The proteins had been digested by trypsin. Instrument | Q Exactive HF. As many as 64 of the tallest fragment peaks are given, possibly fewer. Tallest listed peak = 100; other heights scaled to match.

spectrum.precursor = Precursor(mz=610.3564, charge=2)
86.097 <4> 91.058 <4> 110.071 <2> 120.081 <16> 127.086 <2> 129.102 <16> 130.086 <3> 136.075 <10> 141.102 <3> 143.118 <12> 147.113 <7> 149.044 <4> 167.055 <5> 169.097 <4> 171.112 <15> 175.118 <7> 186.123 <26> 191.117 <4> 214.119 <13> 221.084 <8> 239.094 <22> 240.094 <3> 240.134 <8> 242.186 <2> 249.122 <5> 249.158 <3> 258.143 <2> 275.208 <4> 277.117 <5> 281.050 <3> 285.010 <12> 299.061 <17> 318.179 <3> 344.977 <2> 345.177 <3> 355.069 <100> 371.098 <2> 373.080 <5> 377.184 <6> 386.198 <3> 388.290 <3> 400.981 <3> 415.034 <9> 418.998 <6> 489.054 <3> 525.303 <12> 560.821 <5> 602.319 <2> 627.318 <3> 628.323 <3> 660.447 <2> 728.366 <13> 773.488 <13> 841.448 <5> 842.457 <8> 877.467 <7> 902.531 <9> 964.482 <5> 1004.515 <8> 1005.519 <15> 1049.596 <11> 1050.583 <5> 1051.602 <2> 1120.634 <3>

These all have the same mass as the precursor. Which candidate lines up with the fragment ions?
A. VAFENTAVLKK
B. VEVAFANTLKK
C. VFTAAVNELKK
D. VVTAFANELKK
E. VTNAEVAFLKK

A fits best. Looking at matched b and y ions, we get 11 for A, 5 for B, 5 for C, 5 for D and 6 for E.

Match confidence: 99%
Annotation:
imm L/I 86.097
imm F 120.081
y1-H2O 129.102
y1-NH3 130.086
a2 143.118
y1 147.113
b2 171.112
y2 275.208
b3 318.179
y3 388.290
y9²⁺ 525.303
y10²⁺ 560.821
y7 773.488
y8 902.531
y9 1049.596
y10 1120.634
Another precursor seems to contribute: NVYLTSLHDR (2+, m/z 609.32): y1 175.118, b2 214.119, b3 377.184, y5 627.318, y6 728.366, y7 841.448, y8 1004.515